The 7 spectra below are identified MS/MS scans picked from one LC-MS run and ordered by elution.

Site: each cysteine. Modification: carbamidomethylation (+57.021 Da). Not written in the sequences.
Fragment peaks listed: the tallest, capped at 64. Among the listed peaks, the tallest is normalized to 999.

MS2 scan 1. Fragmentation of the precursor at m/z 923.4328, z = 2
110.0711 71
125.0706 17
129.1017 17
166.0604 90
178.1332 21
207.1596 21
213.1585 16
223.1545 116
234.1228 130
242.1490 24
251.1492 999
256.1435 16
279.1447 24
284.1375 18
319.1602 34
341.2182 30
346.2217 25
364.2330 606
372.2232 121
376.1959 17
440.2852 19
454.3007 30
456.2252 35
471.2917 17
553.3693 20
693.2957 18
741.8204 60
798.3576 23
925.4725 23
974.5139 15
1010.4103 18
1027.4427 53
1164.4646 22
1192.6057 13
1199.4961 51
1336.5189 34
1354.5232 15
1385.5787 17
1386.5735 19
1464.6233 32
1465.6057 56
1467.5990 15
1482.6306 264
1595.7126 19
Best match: LHIPWGDNSNQQHGDK
Est. probability: 90%
Intensity explained: 76%; From protein: Guanine nucleotide-binding protein subunit alpha-13 (GNA13, Q14344); Residues whose order the peaks leave open: L1-H2, G6-D7, N8-H13, G14-K16
Ions assigned: {"319.1602": "y3", "1027.4427": "y9", "1199.4961": "y11", "1385.5787": "y12", "693.2957": "y12++", "1482.6306": "y13", "741.8204": "y13++", "1595.7126": "y14", "798.3576": "y14++", "251.1492": "b2", "364.2330": "b3", "129.1017": "y1-H2O", "1464.6233": "y13-H2O", "1465.6057": "y13-NH3", "346.2217": "b3-H2O", "223.1545": "a2", "256.1435": "int. PW-CO", "284.1375": "int. PW", "110.0711": "immonium H", "1386.5735": "y12 isotope"}

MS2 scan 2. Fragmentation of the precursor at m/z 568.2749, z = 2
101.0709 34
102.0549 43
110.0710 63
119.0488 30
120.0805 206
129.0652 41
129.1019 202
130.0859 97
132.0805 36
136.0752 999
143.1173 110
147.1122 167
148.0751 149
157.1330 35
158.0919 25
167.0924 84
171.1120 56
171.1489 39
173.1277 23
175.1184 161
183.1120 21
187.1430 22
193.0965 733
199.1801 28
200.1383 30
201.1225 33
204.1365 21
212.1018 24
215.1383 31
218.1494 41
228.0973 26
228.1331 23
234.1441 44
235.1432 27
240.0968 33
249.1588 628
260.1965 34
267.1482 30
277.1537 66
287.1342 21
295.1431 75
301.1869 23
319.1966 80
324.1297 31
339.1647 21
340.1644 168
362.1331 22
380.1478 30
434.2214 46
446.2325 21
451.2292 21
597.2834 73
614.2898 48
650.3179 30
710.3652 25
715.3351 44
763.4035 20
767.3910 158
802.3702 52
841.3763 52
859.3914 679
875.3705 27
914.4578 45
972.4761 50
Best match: YIGSTYFER
Est. probability: 99%
Intensity explained: 51%; From protein: NEDD8-conjugating enzyme Ubc12 (UBE2M, P61081); Residues whose order the peaks leave open: F7-E8
Ions assigned: {"175.1184": "y1", "451.2292": "y3", "614.2898": "y4", "715.3351": "y5", "802.3702": "y6", "859.3914": "y7", "972.4761": "y8", "277.1537": "b2", "158.0919": "y1-NH3", "287.1342": "y2-NH3", "841.3763": "y7-H2O", "249.1588": "a2", "143.1173": "int. IG-CO", "171.1120": "int. IG", "102.0549": "immonium E", "120.0805": "immonium F", "136.0752": "immonium Y"}

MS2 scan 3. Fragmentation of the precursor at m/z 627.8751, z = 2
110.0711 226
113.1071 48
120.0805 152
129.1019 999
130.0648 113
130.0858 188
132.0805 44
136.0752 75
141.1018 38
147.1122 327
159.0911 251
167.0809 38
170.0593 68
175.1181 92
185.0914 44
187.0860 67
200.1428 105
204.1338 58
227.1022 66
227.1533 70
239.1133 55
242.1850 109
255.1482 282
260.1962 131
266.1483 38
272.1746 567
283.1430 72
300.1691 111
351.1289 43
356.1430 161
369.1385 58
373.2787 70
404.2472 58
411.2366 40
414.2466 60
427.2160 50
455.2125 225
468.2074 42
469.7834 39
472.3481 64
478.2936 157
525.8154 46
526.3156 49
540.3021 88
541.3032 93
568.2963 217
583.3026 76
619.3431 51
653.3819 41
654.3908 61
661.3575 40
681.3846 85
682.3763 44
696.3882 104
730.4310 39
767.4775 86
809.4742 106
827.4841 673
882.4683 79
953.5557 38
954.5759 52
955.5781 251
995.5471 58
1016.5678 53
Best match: WLKPEEVLLK
Est. probability: 99%
Intensity explained: 63%; Residues whose order the peaks leave open: W1-L2
Ions assigned: {"147.1122": "y1", "260.1962": "y2", "373.2787": "y3", "472.3481": "y4", "730.4310": "y6", "827.4841": "y7", "414.2466": "y7++", "955.5781": "y8", "478.2936": "y8++", "300.1691": "b2", "882.4683": "b7", "995.5471": "b8", "129.1019": "y1-H2O", "130.0858": "y1-NH3", "242.1850": "y2-H2O", "809.4742": "y7-H2O", "469.7834": "y8-NH3++", "411.2366": "b3-NH3", "272.1746": "a2", "227.1022": "int. PE", "356.1430": "int. PEE", "455.2125": "int. PEEV", "568.2963": "int. PEEVL", "159.0911": "immonium W"}

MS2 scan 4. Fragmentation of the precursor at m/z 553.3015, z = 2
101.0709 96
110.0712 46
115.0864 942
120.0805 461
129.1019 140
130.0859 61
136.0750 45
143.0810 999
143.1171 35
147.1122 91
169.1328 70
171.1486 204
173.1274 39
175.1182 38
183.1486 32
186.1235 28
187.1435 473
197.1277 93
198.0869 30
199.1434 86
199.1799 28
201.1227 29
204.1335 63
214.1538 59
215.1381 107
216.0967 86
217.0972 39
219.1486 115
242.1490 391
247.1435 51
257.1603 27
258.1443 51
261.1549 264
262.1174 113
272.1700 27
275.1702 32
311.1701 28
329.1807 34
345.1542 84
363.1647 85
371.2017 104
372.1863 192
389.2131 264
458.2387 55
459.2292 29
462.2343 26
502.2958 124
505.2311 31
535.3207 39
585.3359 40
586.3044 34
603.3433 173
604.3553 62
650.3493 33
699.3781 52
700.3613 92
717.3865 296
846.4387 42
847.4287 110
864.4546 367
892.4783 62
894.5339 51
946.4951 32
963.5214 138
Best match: [Carbamyl]-VVFNTLQGGK
Est. probability: 99%
Intensity explained: 85%; From protein: Galectin-4 (LGALS4, P56470); Residues whose order the peaks leave open: none
Ions assigned: {"147.1122": "y1", "204.1335": "y2", "261.1549": "y3", "502.2958": "y5", "603.3433": "y6", "864.4546": "y8", "963.5214": "y9", "143.0810": "b1", "242.1490": "b2", "389.2131": "b3", "717.3865": "b6", "129.1019": "y1-H2O", "130.0859": "y1-NH3", "186.1235": "y2-H2O", "371.2017": "y4-H2O", "372.1863": "y4-NH3", "585.3359": "y6-H2O", "846.4387": "y8-H2O", "847.4287": "y8-NH3", "946.4951": "y9-NH3", "699.3781": "b6-H2O", "700.3613": "b6-NH3", "115.0864": "a1", "214.1538": "a2", "187.1435": "int. TL-CO", "197.1277": "int. TL-H2O", "198.0869": "int. NT-H2O", "215.1381": "int. TL", "216.0967": "int. NT", "219.1486": "int. VF-CO", "247.1435": "int. VF", "262.1174": "int. FN", "311.1701": "int. NTL-H2O", "329.1807": "int. NTL", "345.1542": "int. FNT-H2O", "363.1647": "int. FNT", "462.2343": "int. VFNT", "101.0709": "immonium Q", "120.0805": "immonium F"}

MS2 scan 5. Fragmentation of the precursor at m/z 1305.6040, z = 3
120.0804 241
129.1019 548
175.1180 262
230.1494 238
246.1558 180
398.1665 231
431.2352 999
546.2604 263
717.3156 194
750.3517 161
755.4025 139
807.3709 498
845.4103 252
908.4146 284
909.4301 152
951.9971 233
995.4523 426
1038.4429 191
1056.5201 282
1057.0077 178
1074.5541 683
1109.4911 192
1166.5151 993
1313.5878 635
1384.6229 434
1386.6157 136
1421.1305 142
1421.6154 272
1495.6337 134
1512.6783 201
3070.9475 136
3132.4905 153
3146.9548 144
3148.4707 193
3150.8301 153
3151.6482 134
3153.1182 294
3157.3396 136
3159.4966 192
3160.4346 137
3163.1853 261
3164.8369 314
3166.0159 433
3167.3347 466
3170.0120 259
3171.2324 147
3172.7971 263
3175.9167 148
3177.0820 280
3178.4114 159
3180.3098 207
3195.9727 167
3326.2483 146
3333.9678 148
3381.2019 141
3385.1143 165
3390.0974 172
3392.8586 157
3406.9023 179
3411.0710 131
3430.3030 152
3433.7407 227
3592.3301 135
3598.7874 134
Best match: TKKPGAGDTAFPGTGGFSATFDYQQAFGNSTGGFDGQAR
Est. probability: 90%
Intensity explained: 44%; From protein: RNA-binding protein 14 (RBM14, Q96PK6); Residues whose order the peaks leave open: T1-K2, K3-D8, T9-F11, P12-Q24, G33-F34, G36-Q37
Ions assigned: {"175.1180": "y1", "246.1558": "y2", "431.2352": "y4", "546.2604": "y5", "750.3517": "y7", "807.3709": "y8", "908.4146": "y9", "995.4523": "y10", "1109.4911": "y11", "1166.5151": "y12", "1313.5878": "y13", "1384.6229": "y14", "1512.6783": "y15", "1421.1305": "y28++", "230.1494": "b2", "755.4025": "b8", "1074.5541": "b11", "398.1665": "int. PGAGD", "120.0804": "immonium F"}

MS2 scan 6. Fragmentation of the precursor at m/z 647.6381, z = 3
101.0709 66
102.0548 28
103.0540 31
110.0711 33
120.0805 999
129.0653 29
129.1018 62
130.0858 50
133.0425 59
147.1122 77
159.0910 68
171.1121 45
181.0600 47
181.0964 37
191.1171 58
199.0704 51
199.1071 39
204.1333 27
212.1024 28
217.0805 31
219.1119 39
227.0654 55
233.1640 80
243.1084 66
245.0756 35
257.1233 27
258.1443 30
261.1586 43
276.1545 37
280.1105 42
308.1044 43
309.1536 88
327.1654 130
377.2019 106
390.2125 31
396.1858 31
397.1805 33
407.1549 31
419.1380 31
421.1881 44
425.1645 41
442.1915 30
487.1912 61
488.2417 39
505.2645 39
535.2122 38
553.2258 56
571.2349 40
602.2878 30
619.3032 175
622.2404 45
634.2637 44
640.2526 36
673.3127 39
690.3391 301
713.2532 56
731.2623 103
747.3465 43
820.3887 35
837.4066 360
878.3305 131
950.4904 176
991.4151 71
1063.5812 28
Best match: EDPTQCFLLFANQTEK
Est. probability: 99%
Intensity explained: 85%; From protein: NADH-cytochrome b5 reductase 1 (CYB5R1, Q9UHQ9); Residues whose order the peaks leave open: E1-D2, P3-Q5
Ions assigned: {"147.1122": "y1", "276.1545": "y2", "377.2019": "y3", "505.2645": "y4", "619.3032": "y5", "690.3391": "y6", "837.4066": "y7", "950.4904": "y8", "1063.5812": "y9", "245.0756": "b2", "571.2349": "b5", "731.2623": "b6", "878.3305": "b7", "991.4151": "b8", "129.1018": "y1-H2O", "130.0858": "y1-NH3", "258.1443": "y2-H2O", "673.3127": "y6-NH3", "227.0654": "b2-H2O", "425.1645": "b4-H2O", "553.2258": "b5-H2O", "713.2532": "b6-H2O", "102.0548": "a1", "217.0805": "a2", "171.1121": "int. PT-CO", "181.0964": "int. PT-H2O", "191.1171": "int. FA-CO", "199.1071": "int. PT", "219.1119": "int. FA", "233.1640": "int. FL-CO", "243.1084": "int. NQ", "261.1586": "int. FL", "280.1105": "int. CF-CO", "308.1044": "int. CF", "309.1536": "int. PTQ-H2O", "327.1654": "int. PTQ", "421.1881": "int. CFL", "442.1915": "int. DPTQ", "487.1912": "int. PTQC", "634.2637": "int. PTQCF", "747.3465": "int. PTQCFL", "101.0709": "immonium Q", "120.0805": "immonium F", "133.0425": "immonium C(cam)"}

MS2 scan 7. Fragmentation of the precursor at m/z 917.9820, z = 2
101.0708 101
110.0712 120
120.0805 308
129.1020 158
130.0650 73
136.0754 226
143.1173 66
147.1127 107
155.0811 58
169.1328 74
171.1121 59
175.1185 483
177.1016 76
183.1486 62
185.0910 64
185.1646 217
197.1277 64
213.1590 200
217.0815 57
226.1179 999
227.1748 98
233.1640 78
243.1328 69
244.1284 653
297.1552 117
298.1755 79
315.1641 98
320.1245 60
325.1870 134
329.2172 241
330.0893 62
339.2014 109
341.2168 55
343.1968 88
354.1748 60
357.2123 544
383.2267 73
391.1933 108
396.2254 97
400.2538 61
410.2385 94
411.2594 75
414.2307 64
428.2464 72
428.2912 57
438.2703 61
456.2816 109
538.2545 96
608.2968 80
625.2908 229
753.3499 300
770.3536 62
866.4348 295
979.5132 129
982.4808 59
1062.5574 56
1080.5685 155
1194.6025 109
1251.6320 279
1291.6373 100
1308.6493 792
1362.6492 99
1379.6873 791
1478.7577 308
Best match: GSVIVAGGNTLIQSFTDR
Est. probability: 99%
Intensity explained: 75%; From protein: Actin-like protein 6A (ACTL6A, O96019); Residues whose order the peaks leave open: G1-V3, T16-D17
Ions assigned: {"175.1185": "y1", "391.1933": "y3", "538.2545": "y4", "625.2908": "y5", "753.3499": "y6", "866.4348": "y7", "979.5132": "y8", "1080.5685": "y9", "1194.6025": "y10", "1251.6320": "y11", "1308.6493": "y12", "1379.6873": "y13", "1478.7577": "y14", "244.1284": "b3", "357.2123": "b4", "456.2816": "b5", "1062.5574": "y9-H2O", "1291.6373": "y12-NH3", "1362.6492": "y13-NH3", "226.1179": "b3-H2O", "339.2014": "b4-H2O", "438.2703": "b5-H2O", "329.2172": "a4", "143.1173": "int. VA-CO", "171.1121": "int. VA", "185.1646": "int. VI-CO", "213.1590": "int. VI", "217.0815": "int. TD", "227.1748": "int. LI", "341.2168": "int. IVAG", "101.0708": "immonium Q", "120.0805": "immonium F"}

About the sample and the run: The origin of the sample is Homo sapiens. Conditions of this sample: run type: fraction series; strain: HCCLM3; material: cells; health: hepatocellular carcinoma; method: Q Exactive, data-dependent LC-MS/MS. Fragmentation technique: HCD.